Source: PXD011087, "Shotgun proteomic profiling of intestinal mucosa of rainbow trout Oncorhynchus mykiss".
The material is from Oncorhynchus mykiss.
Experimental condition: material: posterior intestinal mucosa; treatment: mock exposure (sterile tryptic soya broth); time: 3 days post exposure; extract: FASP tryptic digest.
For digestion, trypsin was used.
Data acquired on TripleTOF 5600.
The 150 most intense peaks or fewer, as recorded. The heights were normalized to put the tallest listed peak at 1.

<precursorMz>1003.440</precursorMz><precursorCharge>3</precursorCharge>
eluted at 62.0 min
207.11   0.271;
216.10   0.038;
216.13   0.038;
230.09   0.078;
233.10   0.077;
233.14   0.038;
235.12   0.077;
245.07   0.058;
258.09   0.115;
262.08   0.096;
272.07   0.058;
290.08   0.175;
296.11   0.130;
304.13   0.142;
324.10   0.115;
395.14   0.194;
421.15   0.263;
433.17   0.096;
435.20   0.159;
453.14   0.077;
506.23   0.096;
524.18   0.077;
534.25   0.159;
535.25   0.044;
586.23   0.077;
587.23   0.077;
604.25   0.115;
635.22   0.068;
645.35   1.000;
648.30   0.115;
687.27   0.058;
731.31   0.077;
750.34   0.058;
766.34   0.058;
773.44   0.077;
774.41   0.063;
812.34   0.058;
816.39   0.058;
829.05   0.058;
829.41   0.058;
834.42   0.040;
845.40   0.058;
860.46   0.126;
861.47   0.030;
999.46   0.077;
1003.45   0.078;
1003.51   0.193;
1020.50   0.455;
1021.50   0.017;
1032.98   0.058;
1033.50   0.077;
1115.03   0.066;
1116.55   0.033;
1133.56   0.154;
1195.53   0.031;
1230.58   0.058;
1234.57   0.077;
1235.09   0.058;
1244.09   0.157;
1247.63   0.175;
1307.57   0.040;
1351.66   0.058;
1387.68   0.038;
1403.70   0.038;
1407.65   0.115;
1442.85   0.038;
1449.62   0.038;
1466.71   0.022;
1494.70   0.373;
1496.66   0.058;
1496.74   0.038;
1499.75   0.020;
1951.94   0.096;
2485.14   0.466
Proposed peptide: AYC[Carbamidomethyl]EPC[Carbamidomethyl]YINTLESC[Carbamidomethyl]NIC[Carbamidomethyl]SKPIMER
Certainty: near certain, 99%
Not ruled out: none found
Elemental formula: C125H198N34O42S5 | Residues the ladder does not order: A1-C3, P5-I8, N9-E12, P20-I21, M22-R24
Identified fragments:
435.20  y(3)
645.35  y(5)
773.44  y(6)
860.46  y(7)
1020.50  y(8)
1133.56  y(9)
1247.63  y(10)
1407.65  y(11)
1494.70  y(12)
1951.94  y(16)
2485.14  y(20)
1307.57  y(21)++
395.14  b(3)
524.18  b(4)
1116.55  y(9)-NH3
1230.58  y(10)-NH3
1234.57  y(20)-NH3++
207.11  a(2)
216.10  internal NT
216.13  internal SK
290.08  internal C[Carbamidomethyl]E
296.11  internal YC[Carbamidomethyl]-CO
324.10  internal YC[Carbamidomethyl]
421.15  internal PC[Carbamidomethyl]Y
861.47  y(7) isotope
1021.50  y(8) isotope